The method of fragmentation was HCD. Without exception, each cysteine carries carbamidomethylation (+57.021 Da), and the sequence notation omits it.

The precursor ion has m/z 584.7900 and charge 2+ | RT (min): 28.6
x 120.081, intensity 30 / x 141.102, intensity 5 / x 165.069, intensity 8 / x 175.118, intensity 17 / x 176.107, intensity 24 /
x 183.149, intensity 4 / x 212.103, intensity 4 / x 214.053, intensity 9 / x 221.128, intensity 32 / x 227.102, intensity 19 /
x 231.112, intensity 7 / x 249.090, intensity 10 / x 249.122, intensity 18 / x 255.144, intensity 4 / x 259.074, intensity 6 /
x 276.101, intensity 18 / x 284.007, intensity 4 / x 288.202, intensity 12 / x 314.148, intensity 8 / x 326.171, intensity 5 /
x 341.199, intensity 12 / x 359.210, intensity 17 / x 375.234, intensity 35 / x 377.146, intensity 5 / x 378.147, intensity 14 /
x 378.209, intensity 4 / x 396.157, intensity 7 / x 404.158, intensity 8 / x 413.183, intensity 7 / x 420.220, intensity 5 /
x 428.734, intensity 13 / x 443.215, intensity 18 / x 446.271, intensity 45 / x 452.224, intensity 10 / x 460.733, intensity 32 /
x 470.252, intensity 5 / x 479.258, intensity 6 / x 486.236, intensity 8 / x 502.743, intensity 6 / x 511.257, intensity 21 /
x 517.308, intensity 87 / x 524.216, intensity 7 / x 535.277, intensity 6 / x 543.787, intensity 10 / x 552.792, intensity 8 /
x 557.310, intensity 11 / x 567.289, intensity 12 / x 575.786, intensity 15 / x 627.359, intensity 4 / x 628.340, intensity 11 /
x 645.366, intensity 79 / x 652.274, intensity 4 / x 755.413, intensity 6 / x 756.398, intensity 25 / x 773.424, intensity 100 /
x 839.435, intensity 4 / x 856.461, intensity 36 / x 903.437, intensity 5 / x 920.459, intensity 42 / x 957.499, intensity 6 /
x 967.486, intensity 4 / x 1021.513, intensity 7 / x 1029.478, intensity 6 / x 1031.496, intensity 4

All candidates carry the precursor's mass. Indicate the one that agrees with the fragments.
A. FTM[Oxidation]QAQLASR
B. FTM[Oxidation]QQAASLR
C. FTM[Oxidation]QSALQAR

Choice B, FTM[Oxidation]QQAASLR. The number of matched b and y ions is 11 for A, 15 for B and 10 for C.

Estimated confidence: near certain
Fragment assignments: 175.12 = y1 | 288.20 = y2 | 375.23 = y3 | 446.27 = y4 | 517.31 = y5 | 645.37 = y6 | 773.42 = y7 | 920.46 = y8 | 460.73 = y8++ | 1021.51 = y9 | 511.26 = y9++ | 249.12 = b2 | 396.16 = b3 | 524.22 = b4 | 652.27 = b5 | 627.36 = y6-H2O | 628.34 = y6-NH3 | 755.41 = y7-H2O | 756.40 = y7-NH3 | 378.21 = y7-H2O++ | 856.46 = y8-CH4SO | 903.44 = y8-NH3 | 428.73 = y8-CH4SO++ | 452.22 = y8-NH3++ | 479.26 = y9-CH4SO++ | 502.74 = y9-NH3++ | 231.11 = b2-H2O | 378.15 = b3-H2O | 221.13 = a2 | 552.79 = precursor-CH4SO++ | 575.79 = precursor-H2O++ | 249.09 = internal TM[Oxidation] | 276.10 = internal M[Oxidation]Q | 377.15 = internal TM[Oxidation]Q | 404.16 = internal M[Oxidation]QQ | 120.08 = imm. F